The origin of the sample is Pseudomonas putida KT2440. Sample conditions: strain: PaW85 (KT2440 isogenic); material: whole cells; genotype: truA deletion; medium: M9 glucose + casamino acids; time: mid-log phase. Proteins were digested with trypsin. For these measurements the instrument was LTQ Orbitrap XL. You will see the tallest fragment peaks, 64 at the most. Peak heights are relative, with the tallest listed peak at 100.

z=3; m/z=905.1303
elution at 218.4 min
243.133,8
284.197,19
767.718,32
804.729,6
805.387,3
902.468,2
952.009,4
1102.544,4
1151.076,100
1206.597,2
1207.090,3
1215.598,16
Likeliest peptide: GLIEPGEDVLAAADRELKEEAGFGAR
Chance of being right: 0.60
Competing matches: other (0.40)
Precursor neutral mass: 2712.369 Da
Fragment assignments:
mz,ion
1206.60,y11
902.47,y17^2
952.01,y18^2
1102.54,y21^2
1151.08,y22^2
1215.60,y23^2
284.20,b3
1207.09,y23-17^2
243.13,IE internal